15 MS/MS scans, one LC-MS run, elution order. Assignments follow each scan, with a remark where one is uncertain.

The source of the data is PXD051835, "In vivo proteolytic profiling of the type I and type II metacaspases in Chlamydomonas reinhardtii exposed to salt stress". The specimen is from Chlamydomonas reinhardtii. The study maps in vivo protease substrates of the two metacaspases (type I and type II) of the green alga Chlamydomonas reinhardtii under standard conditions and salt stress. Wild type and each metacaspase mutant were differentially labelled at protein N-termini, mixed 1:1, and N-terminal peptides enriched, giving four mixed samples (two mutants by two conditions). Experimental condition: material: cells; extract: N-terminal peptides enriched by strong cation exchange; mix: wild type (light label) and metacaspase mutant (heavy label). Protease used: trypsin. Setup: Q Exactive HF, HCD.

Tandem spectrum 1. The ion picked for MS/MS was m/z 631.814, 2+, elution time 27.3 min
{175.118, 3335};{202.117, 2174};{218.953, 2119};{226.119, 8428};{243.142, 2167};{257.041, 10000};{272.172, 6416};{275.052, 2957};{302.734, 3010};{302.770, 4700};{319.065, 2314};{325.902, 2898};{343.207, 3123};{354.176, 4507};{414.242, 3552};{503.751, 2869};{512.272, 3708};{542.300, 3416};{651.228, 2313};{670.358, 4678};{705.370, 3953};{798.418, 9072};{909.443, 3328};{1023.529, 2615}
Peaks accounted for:
- y1, 175.118
- y2, 272.172
- y3, 343.207
- y4, 414.242
- y5, 542.300
- y6, 670.358
- y7, 798.418
- y9, 1023.529
- y9 2+, 512.272
- y8-NH3, 909.443
- y9-NH3 2+, 503.751
- QP internal, 226.119
- QPQ internal, 354.176
Likeliest peptide: [-17.0265]-QQPQQQQAAPR
Chance of being right: 0.99
Taxon: Chlamydomonas reinhardtii

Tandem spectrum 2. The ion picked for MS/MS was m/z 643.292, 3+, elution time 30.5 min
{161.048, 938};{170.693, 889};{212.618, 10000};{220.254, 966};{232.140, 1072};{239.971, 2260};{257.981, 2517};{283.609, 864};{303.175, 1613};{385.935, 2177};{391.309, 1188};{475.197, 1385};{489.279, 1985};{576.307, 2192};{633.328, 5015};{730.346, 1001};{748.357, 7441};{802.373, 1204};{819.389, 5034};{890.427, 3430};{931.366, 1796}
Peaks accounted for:
- y2, 232.140
- y3, 303.175
- y5, 489.279
- y6, 576.307
- y7, 633.328
- y8, 748.357
- y9, 819.389
- y10, 890.427
- y8-H2O, 730.346
Likeliest peptide: TSGTNTSSSGSAAADGSSVAGR
Chance of being right: 0.90
Taxon: Chlamydomonas reinhardtii

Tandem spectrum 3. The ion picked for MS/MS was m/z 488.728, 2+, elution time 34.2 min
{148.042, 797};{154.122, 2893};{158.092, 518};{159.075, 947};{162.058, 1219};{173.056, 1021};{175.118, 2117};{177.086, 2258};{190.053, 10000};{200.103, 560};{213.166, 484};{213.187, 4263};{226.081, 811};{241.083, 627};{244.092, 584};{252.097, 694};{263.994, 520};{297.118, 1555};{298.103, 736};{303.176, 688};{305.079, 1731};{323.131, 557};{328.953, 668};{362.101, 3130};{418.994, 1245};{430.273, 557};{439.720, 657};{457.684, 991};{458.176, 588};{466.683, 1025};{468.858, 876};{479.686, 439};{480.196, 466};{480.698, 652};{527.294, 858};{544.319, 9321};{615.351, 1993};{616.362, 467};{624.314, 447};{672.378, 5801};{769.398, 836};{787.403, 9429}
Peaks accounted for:
- y1, 175.118
- y5, 544.319
- y6, 615.351
- y7, 672.378
- y8, 787.403
- b1, 190.053
- b2, 305.079
- b3, 362.101
- y1-NH3, 158.092
- y5-NH3, 527.294
- y8-H2O, 769.398
- b2-CH4SO, 241.083
- b3-CH4SO, 298.103
- a1, 162.058
- DG internal, 173.056
- DGA internal, 244.092
Likeliest peptide: [+42.0106]-M[+15.9949]DGAPGSKR
Chance of being right: 0.99
Taxon: Chlamydomonas reinhardtii

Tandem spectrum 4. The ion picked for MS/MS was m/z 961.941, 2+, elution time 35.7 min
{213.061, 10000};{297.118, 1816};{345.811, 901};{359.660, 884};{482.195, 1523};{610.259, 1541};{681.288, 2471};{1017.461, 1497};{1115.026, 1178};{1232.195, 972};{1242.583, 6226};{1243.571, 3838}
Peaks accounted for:
- y12, 1017.461
- y15, 1242.583
- b3, 297.118
- b5, 482.195
- b6, 610.259
- b7, 681.288
Likeliest peptide: [-17.0265]-QGQGQQAPGAGAGAAGSGEQGR
Chance of being right: 0.60
Other contenders: other (confidence 0.40)

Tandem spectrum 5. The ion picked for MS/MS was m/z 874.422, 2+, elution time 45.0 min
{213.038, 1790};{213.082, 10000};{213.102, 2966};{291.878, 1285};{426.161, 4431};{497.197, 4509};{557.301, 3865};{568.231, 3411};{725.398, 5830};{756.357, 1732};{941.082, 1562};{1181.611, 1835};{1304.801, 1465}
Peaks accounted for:
- y6, 557.301
- y8, 725.398
- b5, 426.161
- b6, 497.197
- b7, 568.231
Likeliest peptide: [-17.0265]-QGAADAAAQQQPAPAAGNK
Chance of being right: 0.90
Taxon: Chlamydomonas reinhardtii

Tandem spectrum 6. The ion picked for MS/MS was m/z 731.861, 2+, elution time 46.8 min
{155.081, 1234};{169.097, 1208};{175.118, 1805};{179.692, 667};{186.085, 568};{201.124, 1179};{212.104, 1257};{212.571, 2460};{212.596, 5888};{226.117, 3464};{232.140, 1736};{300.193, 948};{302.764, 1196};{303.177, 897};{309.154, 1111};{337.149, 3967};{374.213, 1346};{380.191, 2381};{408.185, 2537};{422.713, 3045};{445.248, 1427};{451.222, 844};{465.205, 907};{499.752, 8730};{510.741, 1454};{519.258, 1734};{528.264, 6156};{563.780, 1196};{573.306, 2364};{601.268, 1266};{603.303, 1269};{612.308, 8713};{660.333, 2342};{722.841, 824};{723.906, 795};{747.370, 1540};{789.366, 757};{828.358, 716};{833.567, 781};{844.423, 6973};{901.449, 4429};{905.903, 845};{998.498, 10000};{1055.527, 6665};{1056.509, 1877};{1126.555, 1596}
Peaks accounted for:
- y1, 175.118
- y2, 232.140
- y3, 303.177
- y4, 374.213
- y5, 445.248
- y7, 573.306
- y8, 660.333
- y9, 747.370
- y10, 844.423
- y10 2+, 422.713
- y11, 901.449
- y11 2+, 451.222
- y12, 998.498
- y12 2+, 499.752
- y13, 1055.527
- y13 2+, 528.264
- y14, 1126.555
- y14 2+, 563.780
- y15 2+, 612.308
- b3, 337.149
- b4, 408.185
- b5, 465.205
- y13-H2O 2+, 519.258
- y15-H2O 2+, 603.303
- b7-H2O, 601.268
- a2, 212.104
- a3, 309.154
- a4, 380.191
- precursor-H2O 2+, 722.841
- GP internal, 155.081
- PA internal, 169.097
- QP internal, 226.117
Likeliest peptide: [-17.0265]-QQPAGPGPSSGAAAAGR
Chance of being right: 0.99
Taxon: Chlamydomonas reinhardtii

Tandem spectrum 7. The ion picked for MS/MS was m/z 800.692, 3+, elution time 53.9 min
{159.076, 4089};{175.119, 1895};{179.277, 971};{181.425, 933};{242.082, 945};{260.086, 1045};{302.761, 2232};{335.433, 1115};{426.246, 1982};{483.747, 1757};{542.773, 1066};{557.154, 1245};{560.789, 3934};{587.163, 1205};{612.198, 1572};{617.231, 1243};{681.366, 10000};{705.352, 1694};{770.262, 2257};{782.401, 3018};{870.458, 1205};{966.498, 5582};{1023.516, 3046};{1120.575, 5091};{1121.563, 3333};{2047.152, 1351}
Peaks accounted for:
- y1, 175.119
- y4, 426.246
- y7, 681.366
- y10, 966.498
- y10 2+, 483.747
- y11, 1023.516
- y12, 1120.575
- y12 2+, 560.789
- b2, 159.076
- SGD internal, 260.086
Likeliest peptide: SAASGDATDSESNSPGPSTPSAPGPR
Chance of being right: 0.90
Taxon: Chlamydomonas reinhardtii

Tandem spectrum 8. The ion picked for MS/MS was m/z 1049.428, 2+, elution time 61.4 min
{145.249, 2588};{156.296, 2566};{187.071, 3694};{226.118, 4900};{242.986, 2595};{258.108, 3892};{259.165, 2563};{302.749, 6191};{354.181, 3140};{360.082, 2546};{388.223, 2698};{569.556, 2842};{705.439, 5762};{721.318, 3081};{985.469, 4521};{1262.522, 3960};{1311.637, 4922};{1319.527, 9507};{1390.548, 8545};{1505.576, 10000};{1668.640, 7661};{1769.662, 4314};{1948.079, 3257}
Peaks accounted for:
- y4, 388.223
- y12, 1262.522
- y13, 1319.527
- y14, 1390.548
- y15, 1505.576
- y16, 1668.640
- y17, 1769.662
- b2, 187.071
- b3, 258.108
Likeliest peptide: GEAATYDAGDDEDEEAAAAAR
Chance of being right: 0.90
Taxon: Chlamydomonas reinhardtii

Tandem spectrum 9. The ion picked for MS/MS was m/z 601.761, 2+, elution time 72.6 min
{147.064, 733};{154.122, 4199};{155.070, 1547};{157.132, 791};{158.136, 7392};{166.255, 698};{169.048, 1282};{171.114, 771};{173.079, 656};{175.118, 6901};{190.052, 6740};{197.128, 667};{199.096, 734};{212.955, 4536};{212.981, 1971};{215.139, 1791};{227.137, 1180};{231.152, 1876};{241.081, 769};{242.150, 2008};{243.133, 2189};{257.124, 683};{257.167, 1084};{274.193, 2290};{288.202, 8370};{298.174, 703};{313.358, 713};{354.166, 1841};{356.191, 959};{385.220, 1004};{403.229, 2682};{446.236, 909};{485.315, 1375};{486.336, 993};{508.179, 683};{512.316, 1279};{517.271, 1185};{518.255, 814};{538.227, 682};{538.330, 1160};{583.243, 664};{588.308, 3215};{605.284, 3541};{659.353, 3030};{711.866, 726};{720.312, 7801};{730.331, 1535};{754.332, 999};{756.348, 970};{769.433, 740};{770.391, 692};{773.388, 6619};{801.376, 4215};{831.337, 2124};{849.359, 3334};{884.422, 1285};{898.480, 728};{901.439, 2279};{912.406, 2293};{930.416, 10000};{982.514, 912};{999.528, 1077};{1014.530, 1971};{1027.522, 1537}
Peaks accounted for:
- y1, 175.118
- y2, 288.202
- y3, 403.229
- y4, 518.255
- y5, 605.284
- y6, 720.312
- y7, 849.359
- b2, 241.081
- b3, 354.166
- y3-H2O, 385.220
- y7-H2O, 831.337
Likeliest peptide: [-17.0265]-QELEDSDDIR
Chance of being right: 0.99
Taxon: Chlamydomonas reinhardtii

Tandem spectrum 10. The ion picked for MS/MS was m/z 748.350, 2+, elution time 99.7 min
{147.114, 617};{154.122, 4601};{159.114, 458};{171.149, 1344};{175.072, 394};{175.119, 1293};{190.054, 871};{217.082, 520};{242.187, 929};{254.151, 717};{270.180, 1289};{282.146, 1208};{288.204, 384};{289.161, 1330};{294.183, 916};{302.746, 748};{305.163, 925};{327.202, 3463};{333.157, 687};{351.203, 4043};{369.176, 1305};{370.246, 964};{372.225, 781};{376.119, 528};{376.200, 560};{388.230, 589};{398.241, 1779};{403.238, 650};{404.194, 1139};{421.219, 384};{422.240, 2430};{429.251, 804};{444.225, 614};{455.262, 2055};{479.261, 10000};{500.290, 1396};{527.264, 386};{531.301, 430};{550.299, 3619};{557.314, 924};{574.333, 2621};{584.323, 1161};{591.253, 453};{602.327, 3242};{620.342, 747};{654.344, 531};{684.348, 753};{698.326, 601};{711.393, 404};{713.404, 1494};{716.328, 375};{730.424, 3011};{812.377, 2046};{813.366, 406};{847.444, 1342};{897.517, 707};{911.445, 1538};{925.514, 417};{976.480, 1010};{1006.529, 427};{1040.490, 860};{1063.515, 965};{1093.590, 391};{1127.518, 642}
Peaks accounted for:
- y1, 175.119
- y2, 289.161
- y3, 388.230
- y5, 698.326
- y6, 812.377
- y7, 911.445
- y8, 1040.490
- y9, 1127.518
- b3, 282.146
- b4, 369.176
- y7-CH4SO, 847.444
- y8-CH4SO, 976.480
- y9-CH4SO, 1063.515
- a3, 254.151
Likeliest peptide: [-17.0265]-QAVSSEVNM[+15.9949]YVNR
Chance of being right: 0.90
Taxon: Chlamydomonas reinhardtii

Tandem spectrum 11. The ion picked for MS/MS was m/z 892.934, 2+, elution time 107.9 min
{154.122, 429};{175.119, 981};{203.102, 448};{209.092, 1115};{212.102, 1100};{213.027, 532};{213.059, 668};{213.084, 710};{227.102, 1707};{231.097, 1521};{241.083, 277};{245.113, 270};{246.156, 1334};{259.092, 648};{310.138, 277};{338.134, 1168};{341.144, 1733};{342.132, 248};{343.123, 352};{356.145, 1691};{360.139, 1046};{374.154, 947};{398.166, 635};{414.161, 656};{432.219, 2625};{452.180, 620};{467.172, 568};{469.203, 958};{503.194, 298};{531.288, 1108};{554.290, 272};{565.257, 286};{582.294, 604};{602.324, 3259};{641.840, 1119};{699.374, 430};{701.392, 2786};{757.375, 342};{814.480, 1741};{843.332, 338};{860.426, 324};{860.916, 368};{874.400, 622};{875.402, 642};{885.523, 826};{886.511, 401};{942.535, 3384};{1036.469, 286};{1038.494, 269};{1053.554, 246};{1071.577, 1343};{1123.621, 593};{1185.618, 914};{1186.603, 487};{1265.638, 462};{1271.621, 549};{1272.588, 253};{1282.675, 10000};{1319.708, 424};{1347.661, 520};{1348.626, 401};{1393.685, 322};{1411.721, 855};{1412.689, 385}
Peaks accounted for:
- y1, 175.119
- y2, 246.156
- y4, 432.219
- y5, 531.288
- y6, 602.324
- y7, 701.392
- y8, 814.480
- y9, 885.523
- y10, 942.535
- y11, 1071.577
- y12, 1185.618
- y13, 1282.675
- y13 2+, 641.840
- y14, 1411.721
- b2, 245.113
- b3, 374.154
- b4, 503.194
- b7, 843.332
- y13-NH3, 1265.638
- b2-H2O, 227.102
- b3-H2O, 356.145
- TE-CO internal, 203.102
- PN internal, 212.102
- TE internal, 231.097
- EE-H2O internal, 241.083
- EE internal, 259.092
- EPN internal, 341.144
- TEE internal, 360.139
- PNEG internal, 398.166
- PNEGA internal, 469.203
Likeliest peptide: [+42.0106]-TTEEPNEGAIVAVGEAR
Chance of being right: 0.99
Taxon: Chlamydomonas reinhardtii

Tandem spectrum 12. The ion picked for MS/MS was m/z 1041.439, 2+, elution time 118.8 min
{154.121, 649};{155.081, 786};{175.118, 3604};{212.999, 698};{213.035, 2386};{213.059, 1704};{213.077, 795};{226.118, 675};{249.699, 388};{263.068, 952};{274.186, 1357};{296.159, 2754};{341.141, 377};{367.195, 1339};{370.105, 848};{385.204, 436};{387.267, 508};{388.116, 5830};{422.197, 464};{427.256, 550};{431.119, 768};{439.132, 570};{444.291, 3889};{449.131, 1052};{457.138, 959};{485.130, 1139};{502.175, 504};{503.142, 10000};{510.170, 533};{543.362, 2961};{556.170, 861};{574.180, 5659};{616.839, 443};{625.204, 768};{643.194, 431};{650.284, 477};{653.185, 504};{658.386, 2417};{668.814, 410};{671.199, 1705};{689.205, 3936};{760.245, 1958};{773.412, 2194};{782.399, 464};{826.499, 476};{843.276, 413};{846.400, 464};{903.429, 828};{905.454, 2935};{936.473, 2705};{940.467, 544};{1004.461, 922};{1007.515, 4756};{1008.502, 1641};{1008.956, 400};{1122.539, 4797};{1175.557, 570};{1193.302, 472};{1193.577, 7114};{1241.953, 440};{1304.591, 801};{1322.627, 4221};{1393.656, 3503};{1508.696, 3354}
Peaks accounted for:
- y1, 175.118
- y2, 274.186
- y3, 387.267
- y4, 444.291
- y5, 543.362
- y6, 658.386
- y7, 773.412
- y8, 936.473
- y9, 1007.515
- y10, 1122.539
- y11, 1193.577
- y12, 1322.627
- y13, 1393.656
- y14, 1508.696
- b3, 388.116
- b4, 503.142
- b5, 574.180
- b6, 689.205
- b7, 760.245
- y11-H2O, 1175.557
- b3-H2O, 370.105
- b4-H2O, 485.130
- b5-H2O, 556.170
- b6-CH4SO, 625.204
- b6-H2O, 671.199
- M[+15.9949]D internal, 263.068
- M[+15.9949]DAD internal, 449.131
Likeliest peptide: [-17.0265]-QEM[+15.9949]DADAEADAYDDVGLVR
Chance of being right: 0.99
Taxon: Chlamydomonas reinhardtii

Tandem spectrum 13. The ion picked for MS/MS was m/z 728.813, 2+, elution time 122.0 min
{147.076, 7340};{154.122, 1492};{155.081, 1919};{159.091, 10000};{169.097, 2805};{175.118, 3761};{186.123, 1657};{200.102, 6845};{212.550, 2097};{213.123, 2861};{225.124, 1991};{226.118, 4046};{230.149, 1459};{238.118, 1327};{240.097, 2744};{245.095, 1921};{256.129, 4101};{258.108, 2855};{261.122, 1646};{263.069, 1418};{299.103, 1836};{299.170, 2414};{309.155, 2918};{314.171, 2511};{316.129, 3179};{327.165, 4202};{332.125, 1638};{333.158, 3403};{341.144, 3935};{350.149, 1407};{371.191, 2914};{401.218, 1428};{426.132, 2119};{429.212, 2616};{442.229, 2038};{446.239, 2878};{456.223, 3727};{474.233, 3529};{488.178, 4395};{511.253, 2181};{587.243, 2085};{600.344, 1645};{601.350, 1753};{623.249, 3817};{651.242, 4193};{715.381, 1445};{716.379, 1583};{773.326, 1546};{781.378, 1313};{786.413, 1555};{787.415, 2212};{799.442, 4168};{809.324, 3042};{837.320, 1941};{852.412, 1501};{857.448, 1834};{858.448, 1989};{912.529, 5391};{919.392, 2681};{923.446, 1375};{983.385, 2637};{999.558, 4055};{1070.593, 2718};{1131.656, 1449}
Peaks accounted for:
- y1, 147.076
- y2, 333.158
- y7, 983.385
- b3, 256.129
- b4, 327.165
- b5, 474.233
- y2-NH3, 316.129
- y7-CH4SO, 919.392
- b3-H2O, 238.118
- b4-H2O, 309.155
- b5-H2O, 456.223
- a4, 299.170
- a5, 446.239
- GPA internal, 226.118
- PQD internal, 341.144
- DM[+15.9949]Y internal, 426.132
- PQDM[+15.9949] internal, 488.178
- PQDM[+15.9949]Y internal, 651.242
- PQDM[+15.9949]YW internal, 837.320
- imm(W), 159.091
Likeliest peptide: TGPAFPQDM[+15.9949]YWQ
Chance of being right: 0.90
Taxon: Chlamydomonas reinhardtii

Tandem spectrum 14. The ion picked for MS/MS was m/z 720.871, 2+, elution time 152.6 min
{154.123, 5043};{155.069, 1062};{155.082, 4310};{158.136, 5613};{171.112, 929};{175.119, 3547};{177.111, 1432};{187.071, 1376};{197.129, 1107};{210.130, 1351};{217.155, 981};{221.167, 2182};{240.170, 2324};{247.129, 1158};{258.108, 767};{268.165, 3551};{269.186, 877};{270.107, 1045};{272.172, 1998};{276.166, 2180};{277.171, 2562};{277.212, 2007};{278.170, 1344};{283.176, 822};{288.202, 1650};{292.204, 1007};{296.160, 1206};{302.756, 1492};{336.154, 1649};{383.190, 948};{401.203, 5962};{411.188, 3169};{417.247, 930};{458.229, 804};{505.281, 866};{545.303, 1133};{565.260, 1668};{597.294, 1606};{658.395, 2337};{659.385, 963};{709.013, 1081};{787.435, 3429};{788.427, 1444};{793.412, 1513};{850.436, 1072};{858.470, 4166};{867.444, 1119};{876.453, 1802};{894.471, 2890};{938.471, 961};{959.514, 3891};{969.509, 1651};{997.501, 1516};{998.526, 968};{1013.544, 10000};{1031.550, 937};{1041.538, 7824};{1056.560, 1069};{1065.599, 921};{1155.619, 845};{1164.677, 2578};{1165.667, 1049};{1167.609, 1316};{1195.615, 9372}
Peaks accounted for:
- y1, 175.119
- y2, 288.202
- y3, 417.247
- y4, 545.303
- y5, 658.395
- y6, 787.435
- y7, 858.470
- y8, 959.514
- b3, 296.160
- b4, 411.188
- b6-H2O, 565.260
- a2, 197.129
- a3, 268.165
- a4, 383.190
- ADA internal, 258.108
Likeliest peptide: [-17.0265]-QLADATAELQELR
Chance of being right: 0.99
Taxon: Chlamydomonas reinhardtii

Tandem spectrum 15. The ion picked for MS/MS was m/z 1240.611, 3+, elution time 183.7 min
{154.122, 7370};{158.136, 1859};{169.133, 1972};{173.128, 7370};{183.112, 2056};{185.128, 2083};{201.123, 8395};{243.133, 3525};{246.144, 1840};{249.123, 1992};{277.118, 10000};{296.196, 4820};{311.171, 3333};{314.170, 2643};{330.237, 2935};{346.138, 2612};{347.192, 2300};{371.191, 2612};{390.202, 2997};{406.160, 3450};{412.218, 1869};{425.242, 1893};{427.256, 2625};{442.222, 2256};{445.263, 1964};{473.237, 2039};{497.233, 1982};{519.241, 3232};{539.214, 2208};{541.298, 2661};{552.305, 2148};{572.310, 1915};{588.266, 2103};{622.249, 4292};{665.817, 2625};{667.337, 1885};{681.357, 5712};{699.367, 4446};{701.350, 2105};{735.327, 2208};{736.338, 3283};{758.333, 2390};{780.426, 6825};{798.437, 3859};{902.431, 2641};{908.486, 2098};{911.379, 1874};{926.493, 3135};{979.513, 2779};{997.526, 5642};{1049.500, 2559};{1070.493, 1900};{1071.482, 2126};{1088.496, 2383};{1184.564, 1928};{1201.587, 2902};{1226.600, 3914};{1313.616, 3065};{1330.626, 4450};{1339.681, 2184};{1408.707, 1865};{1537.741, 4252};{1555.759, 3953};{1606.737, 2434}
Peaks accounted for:
- y3, 246.144
- y4, 347.192
- b2, 185.128
- b6, 541.298
- b8, 699.367
- b9, 798.437
- b10, 926.493
- b11, 997.526
- b14, 1226.600
- b15, 1339.681
- b17, 1555.759
- b8-H2O, 681.357
- b9-H2O, 780.426
- b10-H2O, 908.486
- b11-H2O, 979.513
- b16-H2O, 1408.707
- b17-H2O, 1537.741
- PVN internal, 311.171
- LEF internal, 390.202
- EFE internal, 406.160
- PVNT internal, 412.218
- LEFE internal, 519.241
Likeliest peptide: LAVDAAGTVQAGGDLSEPVNTTNNM[+15.9949]SLLEFELVTVGA
Chance of being right: 0.90
Taxon: Chlamydomonas reinhardtii